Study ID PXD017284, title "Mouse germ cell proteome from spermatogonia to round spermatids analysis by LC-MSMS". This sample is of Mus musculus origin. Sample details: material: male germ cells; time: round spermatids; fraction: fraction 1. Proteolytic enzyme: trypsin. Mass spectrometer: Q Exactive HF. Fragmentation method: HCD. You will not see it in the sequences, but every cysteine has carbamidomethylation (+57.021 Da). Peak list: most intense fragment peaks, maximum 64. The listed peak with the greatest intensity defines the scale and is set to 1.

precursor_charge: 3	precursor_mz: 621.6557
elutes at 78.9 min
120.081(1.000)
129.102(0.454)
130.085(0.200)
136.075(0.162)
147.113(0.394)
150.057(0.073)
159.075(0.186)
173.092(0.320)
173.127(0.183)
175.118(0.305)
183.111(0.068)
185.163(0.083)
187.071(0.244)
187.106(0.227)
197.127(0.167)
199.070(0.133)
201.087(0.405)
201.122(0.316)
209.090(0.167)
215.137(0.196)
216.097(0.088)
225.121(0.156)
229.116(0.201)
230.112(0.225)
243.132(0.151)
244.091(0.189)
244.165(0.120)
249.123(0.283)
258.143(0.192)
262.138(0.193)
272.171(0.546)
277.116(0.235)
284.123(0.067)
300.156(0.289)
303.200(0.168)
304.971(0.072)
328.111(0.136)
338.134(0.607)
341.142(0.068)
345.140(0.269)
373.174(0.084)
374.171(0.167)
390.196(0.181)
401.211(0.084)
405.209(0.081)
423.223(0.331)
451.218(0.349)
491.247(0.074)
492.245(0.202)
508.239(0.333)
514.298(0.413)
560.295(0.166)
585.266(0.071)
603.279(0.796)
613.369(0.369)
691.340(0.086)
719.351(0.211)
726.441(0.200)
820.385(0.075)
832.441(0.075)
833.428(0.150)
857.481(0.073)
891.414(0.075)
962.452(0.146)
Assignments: {"120.081": "F immonium", "175.118": "y1", "258.143": "b2", "272.171": "y2", "374.171": "EML internal", "401.211": "y3", "491.247": "ELTF internal", "514.298": "y4", "613.369": "y5", "726.441": "y6", "857.481": "y7"}
Shortlist:
  EKEELTFEMLVLEPR, 99%
Modified residues: none; Intensity explained: 24%; Cleavages seen: 8 of 14; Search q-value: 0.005; Species: Mus musculus; Neutral mass: 1861.945 Da
Apparently also in the isolation window: DALAEATVQAAEMAADGVK (3+), giving y1 147.113, b2 187.071, b3 300.156, y3 303.200, y7 691.340, y8 820.385, y9 891.414, y10 962.452